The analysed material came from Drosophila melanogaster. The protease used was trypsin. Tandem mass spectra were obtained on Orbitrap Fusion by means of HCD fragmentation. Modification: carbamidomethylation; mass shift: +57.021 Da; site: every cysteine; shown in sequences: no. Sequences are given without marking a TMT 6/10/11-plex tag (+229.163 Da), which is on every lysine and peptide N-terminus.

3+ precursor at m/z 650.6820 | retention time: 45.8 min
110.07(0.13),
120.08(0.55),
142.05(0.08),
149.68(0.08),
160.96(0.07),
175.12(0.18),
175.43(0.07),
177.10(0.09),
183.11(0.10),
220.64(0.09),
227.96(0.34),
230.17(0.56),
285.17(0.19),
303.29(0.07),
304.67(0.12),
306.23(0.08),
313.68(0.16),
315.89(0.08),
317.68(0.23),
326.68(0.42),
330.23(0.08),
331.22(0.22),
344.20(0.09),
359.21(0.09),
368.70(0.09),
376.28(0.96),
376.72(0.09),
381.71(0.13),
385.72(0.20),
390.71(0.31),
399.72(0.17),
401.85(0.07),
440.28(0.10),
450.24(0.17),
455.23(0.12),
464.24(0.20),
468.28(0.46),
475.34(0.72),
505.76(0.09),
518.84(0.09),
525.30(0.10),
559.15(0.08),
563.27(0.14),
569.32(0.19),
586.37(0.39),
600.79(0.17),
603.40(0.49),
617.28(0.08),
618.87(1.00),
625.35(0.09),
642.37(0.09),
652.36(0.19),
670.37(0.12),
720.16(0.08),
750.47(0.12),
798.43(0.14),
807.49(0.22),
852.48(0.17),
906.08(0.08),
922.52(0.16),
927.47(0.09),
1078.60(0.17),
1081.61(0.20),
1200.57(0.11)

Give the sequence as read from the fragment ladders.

The precursor's neutral mass is 1949.024 Da, given m/z 650.6820 and charge 3+.

Beginning at water plus a proton (19.018), read the y ions from the C-terminus:
y1 376.28: +357.26 = K(+229.16)
y2 475.34: +99.06 = V
y3 603.40: +128.06 = Q
y4 750.47: +147.07 = F
y5 807.49: +57.02 = G
y6 922.52: +115.03 = D
Interval from the last y ion to the full peptide (MH+): 1027.51 = a stretch that the mass alone does not identify

Reading from the N-terminal end, the b series starts at a proton (1.007):
b1 331.22: +330.21 = T with the terminal +229.16
b2 468.28: +137.06 = H
b3 569.32: +101.04 = T
b4 670.37: +101.05 = T
b5 798.43: +128.06 = Q
b6 927.47: +129.04 = E
b? 1200.57: +273.10 = a gap that fits C(+57.02) + L/I, or S + W (order open)

Between the cleavages of b 927.47 and y 922.52, by the precursor mass: 101.05 = T

For the matched peptide, THTTQETDGFQVK, the calculated mass is 1949.026 Da.

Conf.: confident, 99%
Peak annotations: y1 376.28 | y2 475.34 | cleaved tag 230.17 | imm(F) 120.08 | y3 603.40 | b2 468.28 | b4-18^2 326.68 | y3-17 586.37 | b5-18^2 390.71 | y5 807.49 | b1 331.22 | b6^2 464.24 | b3^2 285.17 | b4-18 652.36 | b3 569.32 | b5^2 399.72 | b9^2 600.79 | y6 922.52 | b8-18^2 563.27 | b5 798.43 | imm(H) 110.07 | y4 750.47 | b6-18^2 455.23 | b4 670.37 | b9 1200.57 | a2 440.28 | b7-18^2 505.76 | a4 642.37 | b6 927.47